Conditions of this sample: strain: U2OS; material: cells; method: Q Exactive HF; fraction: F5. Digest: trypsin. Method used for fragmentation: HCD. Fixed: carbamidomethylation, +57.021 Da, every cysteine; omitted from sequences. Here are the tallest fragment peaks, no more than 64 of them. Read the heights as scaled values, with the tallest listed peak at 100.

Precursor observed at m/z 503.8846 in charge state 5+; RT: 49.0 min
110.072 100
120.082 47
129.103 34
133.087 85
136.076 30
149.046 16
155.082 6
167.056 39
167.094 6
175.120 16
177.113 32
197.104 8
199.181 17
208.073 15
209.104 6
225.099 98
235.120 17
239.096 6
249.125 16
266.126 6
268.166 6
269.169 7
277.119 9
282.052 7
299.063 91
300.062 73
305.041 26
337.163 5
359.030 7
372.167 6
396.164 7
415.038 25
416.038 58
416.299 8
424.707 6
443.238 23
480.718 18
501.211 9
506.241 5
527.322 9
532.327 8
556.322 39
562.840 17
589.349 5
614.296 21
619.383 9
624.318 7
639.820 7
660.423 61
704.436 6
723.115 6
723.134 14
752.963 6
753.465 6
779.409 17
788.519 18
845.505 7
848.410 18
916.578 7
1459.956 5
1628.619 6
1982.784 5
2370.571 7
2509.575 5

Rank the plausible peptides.
SHFELPHYPGLLAHQKPFIRK
Probability correct: 99%

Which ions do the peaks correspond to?
110.072	immonium H
120.082	immonium F
129.103	y1-18
136.076	immonium Y
197.104	a2
225.099	b2
268.166	internal-PGL
337.163	internal-AHQ
372.167	b3
416.299	y3
424.707	b7(2+)
501.211	b4
506.241	b8(2+)
527.322	y8(2+)
562.840	y9(2+)
589.349	internal-PGLLAH
614.296	b5
619.383	y10(2+)
639.820	b11(2+)
660.423	y5
704.436	y12(2+)
752.963	y13(2+)
753.465	y13(2+) iso1
788.519	y6
848.410	b7
916.578	y7